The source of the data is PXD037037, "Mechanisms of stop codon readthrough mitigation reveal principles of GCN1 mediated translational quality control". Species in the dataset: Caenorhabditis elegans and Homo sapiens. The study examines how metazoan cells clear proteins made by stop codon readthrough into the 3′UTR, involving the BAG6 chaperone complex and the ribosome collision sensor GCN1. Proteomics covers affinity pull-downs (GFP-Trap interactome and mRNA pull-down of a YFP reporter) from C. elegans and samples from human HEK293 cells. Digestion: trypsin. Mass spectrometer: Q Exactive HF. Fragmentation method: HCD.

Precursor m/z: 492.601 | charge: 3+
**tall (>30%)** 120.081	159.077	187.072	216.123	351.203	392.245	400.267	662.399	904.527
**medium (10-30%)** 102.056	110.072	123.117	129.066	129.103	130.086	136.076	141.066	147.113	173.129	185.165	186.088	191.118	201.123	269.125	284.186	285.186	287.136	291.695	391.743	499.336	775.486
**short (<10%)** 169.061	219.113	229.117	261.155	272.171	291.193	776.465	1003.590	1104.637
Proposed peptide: DAGQTVELYVPRK, near certain, 99%
Modifications: none; Chemical formula: C65H106N18O21; Calculated mass: 1474.7780 Da; Intensity explained: 63%; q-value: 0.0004; Taxon: Caenorhabditis elegans; Termini: one end was not made by the enzyme
Labelled peaks: y1 at 147.113; y3 at 400.267; y4 at 499.336; y5 at 662.399; y6 at 775.486; y7 at 904.527; y8 at 1003.590; y9 at 1104.637; b2 at 187.072; y1-18 at 129.103; y1-17 at 130.086; b2-18 at 169.061; a2 at 159.077; internal AG at 129.066; internal TV-28 at 173.129; internal GQ at 186.088; internal TV at 201.123; internal VE at 229.117; internal GQT-18 at 269.125; internal GQT at 287.136; imm(E) at 102.056; imm(Y) at 136.076